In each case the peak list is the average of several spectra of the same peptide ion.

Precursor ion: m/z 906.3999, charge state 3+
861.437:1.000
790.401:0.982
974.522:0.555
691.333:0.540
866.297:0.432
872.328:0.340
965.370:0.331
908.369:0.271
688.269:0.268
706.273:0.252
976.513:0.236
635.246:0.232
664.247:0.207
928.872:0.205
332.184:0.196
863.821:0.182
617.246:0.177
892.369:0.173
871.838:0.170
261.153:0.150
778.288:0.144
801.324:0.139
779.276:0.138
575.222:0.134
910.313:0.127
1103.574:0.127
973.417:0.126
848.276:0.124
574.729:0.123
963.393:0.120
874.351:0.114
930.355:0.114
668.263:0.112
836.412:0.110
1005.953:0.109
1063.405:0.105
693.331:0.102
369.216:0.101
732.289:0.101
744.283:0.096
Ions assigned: 261.15 (y2 +NK), 332.18 (y3 +A), 691.33 (y6 +DML), 790.40 (y7 +V), 861.44 (y8 +A), 974.52 (y9 +L), 1103.57 (y10 +Q(+0.98)), 635.25 (b7), 706.27 (b8 +A), 866.30 (b9 +C(+57.02)), 965.37 (b10 +V), 688.27 (b8-H2O), 848.28 (b9-H2O)
Match: TASC(+57.02)GGTAC(+57.02)VNSFGDEQ(+0.98)LAVDMLANK (toss-up); alternatively TASC(+57.02)GGTAC(+57.02)VN(+0.98)SFGDEQLAVDMLANK (long shot)

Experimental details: Species sampled: Zea mays. Method used for fragmentation: CID.